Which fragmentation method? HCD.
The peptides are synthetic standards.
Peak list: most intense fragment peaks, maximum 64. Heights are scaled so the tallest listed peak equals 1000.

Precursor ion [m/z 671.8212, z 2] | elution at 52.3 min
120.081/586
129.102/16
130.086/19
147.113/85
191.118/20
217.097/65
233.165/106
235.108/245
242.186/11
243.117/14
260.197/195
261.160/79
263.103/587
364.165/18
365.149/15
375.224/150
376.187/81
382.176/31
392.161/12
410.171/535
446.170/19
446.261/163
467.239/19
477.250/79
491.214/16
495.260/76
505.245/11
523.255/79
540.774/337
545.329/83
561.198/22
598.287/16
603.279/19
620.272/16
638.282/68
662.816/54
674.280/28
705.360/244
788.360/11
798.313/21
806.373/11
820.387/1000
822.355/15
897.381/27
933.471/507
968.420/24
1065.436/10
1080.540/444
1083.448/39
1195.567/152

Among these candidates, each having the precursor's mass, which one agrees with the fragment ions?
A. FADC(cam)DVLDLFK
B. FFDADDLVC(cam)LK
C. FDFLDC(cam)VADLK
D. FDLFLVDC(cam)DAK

Option C, FDFLDC(cam)VADLK. A count of matched b and y ions gives 4 for A, 8 for B, 21 for C and 9 for D.

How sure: very high, 99%
Labelled peaks:
y1	147.113
y2	260.197
y3	375.224
y4	446.261
y5	545.329
y6	705.360
y7	820.387
y8	933.471
y8²⁺	467.239
y9	1080.540
y9²⁺	540.774
y10	1195.567
y10²⁺	598.287
b2	263.103
b3	410.171
b4	523.255
b5	638.282
b6	798.313
b7	897.381
b8	968.420
b9	1083.448
y1-H2O	129.102
y1-NH3	130.086
y2-H2O	242.186
b3-H2O	392.161
b4-H2O	505.245
b5-H2O	620.272
b9-H2O	1065.436
a2	235.108
a3	382.176
a4	495.260
prec-H2O²⁺	662.816
internal FL-CO	233.165
internal FL	261.160
internal DFL	376.187
internal DC(cam)VA	446.170
internal DFLD	491.214
immonium F	120.081